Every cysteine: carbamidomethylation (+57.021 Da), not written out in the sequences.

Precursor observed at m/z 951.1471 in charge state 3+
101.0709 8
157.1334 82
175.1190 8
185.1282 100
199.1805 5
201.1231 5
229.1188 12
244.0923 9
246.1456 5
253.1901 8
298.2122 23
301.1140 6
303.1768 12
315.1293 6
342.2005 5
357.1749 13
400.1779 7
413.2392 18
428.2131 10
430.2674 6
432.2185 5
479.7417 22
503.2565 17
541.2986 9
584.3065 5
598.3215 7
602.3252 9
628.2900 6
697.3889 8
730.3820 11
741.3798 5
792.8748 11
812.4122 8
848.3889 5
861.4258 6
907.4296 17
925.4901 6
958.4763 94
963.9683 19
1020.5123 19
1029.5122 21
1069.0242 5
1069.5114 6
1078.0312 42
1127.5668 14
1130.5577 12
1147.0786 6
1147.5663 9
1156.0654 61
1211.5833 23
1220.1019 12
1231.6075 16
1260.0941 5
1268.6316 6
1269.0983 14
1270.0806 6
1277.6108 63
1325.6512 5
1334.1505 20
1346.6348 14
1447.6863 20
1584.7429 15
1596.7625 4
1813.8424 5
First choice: ALIDQGVDILTQHTDTTAPMQVAEQR
Confidence: 0.99
Formula: C120H199N35O43S | Calculated mass: 2850.4182 Da | Share of listed intensity explained: 92% | Bonds covered: 23 of 25 | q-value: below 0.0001 | Order taken from the database: A1-L2, T11-Q12
Assigned peaks: {"101.07": "imm(Q)", "157.13": "a2", "175.12": "y1", "185.13": "b2", "201.12": "int ID-CO", "229.12": "int ID", "244.09": "int DQ", "298.21": "b3", "301.11": "int DQG", "303.18": "y2", "342.20": "int LID", "357.17": "int IDQ", "413.24": "b4", "428.21": "int QVAE", "432.22": "y3", "479.74": "y8^2", "503.26": "y4", "541.30": "b5", "598.32": "b6", "602.33": "y5", "697.39": "b7", "730.38": "y6", "792.87": "y14^2", "812.41": "b8", "848.39": "y15-NH3^2", "861.43": "y7", "907.43": "y16^2", "925.49": "b9", "958.48": "y8", "963.97": "y17^2", "1020.51": "y18^2", "1029.51": "y9", "1069.02": "y19-H2O^2", "1069.51": "y19-NH3^2", "1078.03": "y19^2", "1127.57": "y20^2", "1130.56": "y10", "1147.57": "y21-NH3^2", "1156.07": "y21^2", "1211.58": "y22-NH3^2", "1220.10": "y22^2", "1231.61": "y11", "1269.10": "y23-NH3^2", "1277.61": "y23^2", "1325.65": "y24-NH3^2", "1334.15": "y24^2", "1346.63": "y12", "1447.69": "y13", "1584.74": "y14", "1813.84": "y16"}

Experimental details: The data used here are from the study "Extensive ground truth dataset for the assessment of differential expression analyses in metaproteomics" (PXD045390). Peptides were generated by digestion with trypsin. MS2 spectra: HCD, acquired on Orbitrap Exploris 480.